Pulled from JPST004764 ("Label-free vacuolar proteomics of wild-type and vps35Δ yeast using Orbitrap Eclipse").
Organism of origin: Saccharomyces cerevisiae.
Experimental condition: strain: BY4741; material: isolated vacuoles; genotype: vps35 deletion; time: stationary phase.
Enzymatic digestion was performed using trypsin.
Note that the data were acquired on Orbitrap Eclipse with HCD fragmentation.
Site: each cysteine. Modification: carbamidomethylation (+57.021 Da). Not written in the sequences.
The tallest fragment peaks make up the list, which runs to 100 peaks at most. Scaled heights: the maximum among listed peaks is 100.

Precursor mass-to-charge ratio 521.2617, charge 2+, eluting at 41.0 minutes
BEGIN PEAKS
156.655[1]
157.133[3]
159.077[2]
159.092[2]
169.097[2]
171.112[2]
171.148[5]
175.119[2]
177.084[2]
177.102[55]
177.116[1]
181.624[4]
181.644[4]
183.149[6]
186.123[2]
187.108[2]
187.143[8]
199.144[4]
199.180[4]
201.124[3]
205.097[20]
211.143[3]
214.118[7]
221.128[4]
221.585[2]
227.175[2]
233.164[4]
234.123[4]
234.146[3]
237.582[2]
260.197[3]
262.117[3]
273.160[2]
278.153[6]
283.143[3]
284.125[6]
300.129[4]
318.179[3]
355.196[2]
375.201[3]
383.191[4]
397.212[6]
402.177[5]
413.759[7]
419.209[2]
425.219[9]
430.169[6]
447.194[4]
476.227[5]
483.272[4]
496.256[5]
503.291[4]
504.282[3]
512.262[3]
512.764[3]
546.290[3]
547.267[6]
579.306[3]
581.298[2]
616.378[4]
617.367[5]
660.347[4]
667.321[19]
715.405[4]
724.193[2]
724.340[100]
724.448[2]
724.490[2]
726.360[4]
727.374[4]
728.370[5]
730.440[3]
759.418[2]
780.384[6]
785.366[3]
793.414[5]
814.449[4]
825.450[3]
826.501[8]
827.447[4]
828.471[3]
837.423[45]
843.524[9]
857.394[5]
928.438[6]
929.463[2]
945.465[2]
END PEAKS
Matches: {"GFLGGNAFMK": "99%"}
Mods: none; Elemental formula: C48H72N12O12S; Calculated monoisotopic mass: 1040.5113 Da; Mass error: -2.4 ppm; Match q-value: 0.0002; Source protein: V-type proton ATPase subunit C (VMA5, P31412); Position in protein: 349-358; Measured neutral mass: 1040.509 Da; Specificity: one end was not made by the enzyme
Fragment annotation:
171.112	internal LG
177.102	a2
205.097	b2
278.153	y2
300.129	internal GGNA
318.179	b3
375.201	b4
425.219	y3
496.256	y4
512.262	p-H2O++
512.764	p-H2O++ M+1
667.321	y6
724.340	y7
837.423	y8